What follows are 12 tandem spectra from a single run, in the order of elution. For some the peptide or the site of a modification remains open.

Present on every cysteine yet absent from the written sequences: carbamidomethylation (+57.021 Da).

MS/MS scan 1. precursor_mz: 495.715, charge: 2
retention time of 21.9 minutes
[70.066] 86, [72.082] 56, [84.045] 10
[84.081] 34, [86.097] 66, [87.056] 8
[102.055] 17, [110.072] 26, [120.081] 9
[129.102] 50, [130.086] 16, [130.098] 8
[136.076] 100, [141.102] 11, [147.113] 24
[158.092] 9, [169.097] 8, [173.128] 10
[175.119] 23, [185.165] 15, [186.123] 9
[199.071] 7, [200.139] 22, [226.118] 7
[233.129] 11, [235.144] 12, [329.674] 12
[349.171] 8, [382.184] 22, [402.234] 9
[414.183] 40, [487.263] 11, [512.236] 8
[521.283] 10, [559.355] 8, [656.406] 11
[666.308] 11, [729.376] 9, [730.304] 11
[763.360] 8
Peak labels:
136.076: Imm-Y
70.066: Imm-P
129.102: y1-H2O
414.183: y7(2+)
84.081: Imm-K-NH3
147.113: y1
382.184: y7-CH4SO(2+)
130.086: y1-NH3
233.129: a2
666.308: y6-CH4SO
730.304: y6
512.236: y4
763.360: y7-CH4SO
349.171: y3
Candidate: YPAM[Oxidation]YSDK (very high, 99%)

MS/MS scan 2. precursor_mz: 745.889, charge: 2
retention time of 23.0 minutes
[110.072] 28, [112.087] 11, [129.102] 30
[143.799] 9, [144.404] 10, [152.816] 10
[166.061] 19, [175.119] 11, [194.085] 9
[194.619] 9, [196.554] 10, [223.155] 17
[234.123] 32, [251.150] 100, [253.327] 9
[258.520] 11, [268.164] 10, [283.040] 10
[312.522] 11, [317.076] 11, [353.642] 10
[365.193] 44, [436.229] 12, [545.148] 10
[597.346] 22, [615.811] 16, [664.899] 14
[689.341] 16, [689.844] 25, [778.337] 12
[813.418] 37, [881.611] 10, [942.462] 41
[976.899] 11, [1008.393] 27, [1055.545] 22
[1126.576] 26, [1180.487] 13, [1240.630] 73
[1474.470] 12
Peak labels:
251.150: b2
1240.630: y11
365.193: b3
942.462: y8
813.418: y7
110.072: Imm-H
1126.576: y10
689.844: y12(2+)+i
1055.545: y9
597.346: y5
223.155: a2
689.341: y12(2+)
436.229: b4
175.119: y1
112.087: Imm-R-NH3
Candidate: LHNAIESEHTLAR (very high, 99%)

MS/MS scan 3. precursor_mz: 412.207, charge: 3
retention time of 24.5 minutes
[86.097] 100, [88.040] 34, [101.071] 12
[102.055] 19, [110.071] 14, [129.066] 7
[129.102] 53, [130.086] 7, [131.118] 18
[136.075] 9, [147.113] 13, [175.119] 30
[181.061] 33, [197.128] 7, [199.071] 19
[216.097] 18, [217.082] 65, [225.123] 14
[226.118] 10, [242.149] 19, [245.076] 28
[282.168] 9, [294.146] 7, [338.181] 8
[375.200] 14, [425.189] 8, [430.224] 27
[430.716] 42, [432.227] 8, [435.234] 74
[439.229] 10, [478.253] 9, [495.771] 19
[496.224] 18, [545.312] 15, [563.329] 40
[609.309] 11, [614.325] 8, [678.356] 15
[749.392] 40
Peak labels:
86.097: Imm-L/I
435.234: y3
217.082: a2
430.716: y7-NH3(2+)
749.392: y6
563.329: y4
88.040: a1
175.119: y1
245.076: b2
430.224: y7-H2O(2+)
495.771: y8(2+)
102.055: Imm-E
242.149: LQ internal
678.356: y5
375.200: y6(2+)
101.071: Imm-Q
439.229: y7(2+)
282.168: y4(2+)
136.075: Imm-Y
338.181: y2
Candidate: DELQADKPYR (very high, 99%)

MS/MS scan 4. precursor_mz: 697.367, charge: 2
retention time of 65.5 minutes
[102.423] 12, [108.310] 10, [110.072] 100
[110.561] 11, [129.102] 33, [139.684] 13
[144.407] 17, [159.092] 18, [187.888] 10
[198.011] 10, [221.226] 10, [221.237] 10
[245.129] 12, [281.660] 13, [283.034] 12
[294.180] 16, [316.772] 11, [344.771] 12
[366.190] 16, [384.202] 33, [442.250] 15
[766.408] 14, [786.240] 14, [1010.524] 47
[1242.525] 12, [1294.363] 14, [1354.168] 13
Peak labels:
110.072: Imm-H
1010.524: y9
384.202: b3
129.102: y1-H2O
366.190: b3-H2O
766.408: y7
245.129: PF internal
Candidate: VFHPFITGAYNK (low, 60%)

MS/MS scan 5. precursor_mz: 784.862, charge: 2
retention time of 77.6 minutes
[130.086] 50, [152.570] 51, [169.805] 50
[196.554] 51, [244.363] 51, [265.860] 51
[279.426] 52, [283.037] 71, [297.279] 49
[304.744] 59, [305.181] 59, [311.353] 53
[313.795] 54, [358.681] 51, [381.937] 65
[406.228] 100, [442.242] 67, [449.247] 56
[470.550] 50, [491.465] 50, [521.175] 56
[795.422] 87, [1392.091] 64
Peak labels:
406.228: y4
795.422: y7
305.181: y3
130.086: y1-NH3
Candidate: QWNNCAFLETSAK (high, 90%)

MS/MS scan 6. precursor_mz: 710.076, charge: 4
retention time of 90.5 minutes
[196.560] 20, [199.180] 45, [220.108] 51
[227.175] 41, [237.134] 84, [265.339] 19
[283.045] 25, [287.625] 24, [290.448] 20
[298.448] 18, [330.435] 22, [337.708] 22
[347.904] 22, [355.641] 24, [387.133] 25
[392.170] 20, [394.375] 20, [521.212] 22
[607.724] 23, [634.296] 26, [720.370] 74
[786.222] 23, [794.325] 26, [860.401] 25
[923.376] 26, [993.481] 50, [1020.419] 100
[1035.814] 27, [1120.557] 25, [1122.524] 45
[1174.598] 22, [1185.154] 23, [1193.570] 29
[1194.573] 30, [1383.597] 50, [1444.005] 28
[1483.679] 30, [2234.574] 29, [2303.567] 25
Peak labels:
1020.419: y8
237.134: b2
923.376: y7
634.296: y5
794.325: y6
387.133: PEC internal
521.212: y4
392.170: y3
Candidate: VHPDVSDRYYGCGLVVPECLEGCR (high, 90%)

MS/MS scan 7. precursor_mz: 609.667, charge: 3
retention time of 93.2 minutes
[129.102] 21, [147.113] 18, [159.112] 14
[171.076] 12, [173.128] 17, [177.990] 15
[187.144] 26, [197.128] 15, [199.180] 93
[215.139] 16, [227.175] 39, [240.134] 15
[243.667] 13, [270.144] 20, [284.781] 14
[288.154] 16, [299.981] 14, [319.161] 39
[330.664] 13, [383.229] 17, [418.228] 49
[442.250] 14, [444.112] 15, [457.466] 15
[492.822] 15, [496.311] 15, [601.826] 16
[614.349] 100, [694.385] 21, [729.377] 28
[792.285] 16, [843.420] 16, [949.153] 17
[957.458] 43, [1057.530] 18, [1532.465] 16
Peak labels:
614.349: y6
199.180: a2
418.228: y4
957.458: y9
227.175: b2
319.161: y3
729.377: y7
187.144: IT-CO internal
129.102: y1-H2O
270.144: TSV-H2O internal
147.113: y1
215.139: IT internal
288.154: TSV internal
843.420: y8
197.128: PV internal
496.311: b5-H2O
Candidate: LITSVASVVNNDPVVGDK (high, 90%)

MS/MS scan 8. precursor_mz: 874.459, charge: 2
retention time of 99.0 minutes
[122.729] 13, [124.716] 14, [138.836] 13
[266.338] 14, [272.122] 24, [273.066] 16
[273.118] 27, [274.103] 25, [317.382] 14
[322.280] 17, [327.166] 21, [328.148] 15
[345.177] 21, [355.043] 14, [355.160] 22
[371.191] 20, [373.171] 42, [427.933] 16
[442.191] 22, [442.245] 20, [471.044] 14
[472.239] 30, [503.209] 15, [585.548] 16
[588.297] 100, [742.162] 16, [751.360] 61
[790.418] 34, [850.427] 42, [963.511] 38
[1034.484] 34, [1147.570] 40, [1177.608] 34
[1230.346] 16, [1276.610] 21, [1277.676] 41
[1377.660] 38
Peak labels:
588.297: y6
751.360: y7
373.171: b4
850.427: y8
963.511: y9
1177.608: y11
472.239: b5
274.103: TDG internal
272.122: DGV internal
442.191: PSAAD internal
355.160: b4-H2O
345.177: a4
327.166: PSAA internal
371.191: DGVV internal
Candidate: VTDGVVDVIVYPSAADK (high, 90%)
Looks chimeric with: SGQVTELEDSWITQR (2+), giving b3 273.118, y6 790.418, y8 1034.484, y9 1147.570, y10 1276.610, y11 1377.660

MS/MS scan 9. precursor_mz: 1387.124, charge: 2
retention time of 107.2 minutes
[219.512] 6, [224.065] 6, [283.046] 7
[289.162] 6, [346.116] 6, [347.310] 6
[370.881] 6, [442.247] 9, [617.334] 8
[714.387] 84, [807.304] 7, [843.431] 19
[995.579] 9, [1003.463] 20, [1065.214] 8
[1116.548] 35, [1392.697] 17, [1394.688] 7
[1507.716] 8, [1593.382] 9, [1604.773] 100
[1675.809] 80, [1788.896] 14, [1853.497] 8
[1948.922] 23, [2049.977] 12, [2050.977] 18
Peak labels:
1604.773: y13
714.387: y6
1675.809: y14
1116.548: y9
1948.922: y16
1003.463: y8
843.431: y7
2050.977: y17+i
1392.697: y11
1788.896: y15
2049.977: y17
1507.716: y12
617.334: y5
807.304: b7-H2O
346.116: CGQ internal
289.162: y2
Candidate: YTNCGQTCIAPDYILCEPSIQNR (very high, 99%)

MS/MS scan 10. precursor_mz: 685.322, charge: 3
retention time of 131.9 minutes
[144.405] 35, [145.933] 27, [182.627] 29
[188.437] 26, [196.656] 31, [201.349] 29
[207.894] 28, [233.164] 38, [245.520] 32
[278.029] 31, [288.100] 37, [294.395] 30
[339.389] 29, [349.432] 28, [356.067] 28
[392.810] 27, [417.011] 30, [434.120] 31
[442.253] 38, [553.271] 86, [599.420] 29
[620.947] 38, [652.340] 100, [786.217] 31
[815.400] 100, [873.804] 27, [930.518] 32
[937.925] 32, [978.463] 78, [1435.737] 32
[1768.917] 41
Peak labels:
652.340: y5
815.400: y6
553.271: y4
978.463: y7
288.100: b3-H2O
Candidate: SSMLTEADLQYYVSQYR (high, 90%)

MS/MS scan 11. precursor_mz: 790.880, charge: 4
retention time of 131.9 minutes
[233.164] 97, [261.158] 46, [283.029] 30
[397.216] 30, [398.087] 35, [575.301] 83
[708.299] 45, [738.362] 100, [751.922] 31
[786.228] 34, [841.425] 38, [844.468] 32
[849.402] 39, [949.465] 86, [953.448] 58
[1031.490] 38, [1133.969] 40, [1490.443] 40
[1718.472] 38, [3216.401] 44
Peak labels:
738.362: y6
233.164: a2
949.465: b17(2+)
575.301: y5
953.448: y8
261.158: b2
849.402: y7-NH3
841.425: b15(2+)
Candidate: IFVGGLKDDIEEDHLSEYFSQYGEIEK (low, 60%)

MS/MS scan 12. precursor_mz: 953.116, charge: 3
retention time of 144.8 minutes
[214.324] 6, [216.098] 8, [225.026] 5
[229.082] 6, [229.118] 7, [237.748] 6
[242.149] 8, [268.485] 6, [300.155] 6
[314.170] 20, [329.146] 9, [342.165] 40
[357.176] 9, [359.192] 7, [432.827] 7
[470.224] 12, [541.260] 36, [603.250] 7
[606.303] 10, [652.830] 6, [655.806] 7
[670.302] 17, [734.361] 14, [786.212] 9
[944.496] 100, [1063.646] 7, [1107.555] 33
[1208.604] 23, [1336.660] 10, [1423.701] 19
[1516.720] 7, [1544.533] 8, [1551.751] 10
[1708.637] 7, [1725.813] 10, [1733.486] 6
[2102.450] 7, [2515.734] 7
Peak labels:
944.496: y8
342.165: b3
541.260: b5
1107.555: y9
1208.604: y10
314.170: a3
1423.701: y12
670.302: b6
734.361: y6
470.224: b4
1725.813: y16
1551.751: y14
606.303: y5
1336.660: y11
357.176: DLQ internal
329.146: QAE internal
242.149: LQ internal
216.098: SQ internal
229.118: DL internal
229.082: b2
Candidate: [Acetyl]-ADLQAEFESVSSGASQTYPIQCSALR (very high, 99%)

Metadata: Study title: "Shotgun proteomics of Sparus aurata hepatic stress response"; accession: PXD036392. Species sampled: Sparus aurata. Sample conditions: material: liver; trial: net handling; time: 45 days. The peptides result from digestion with trypsin. The instrument was Q Exactive.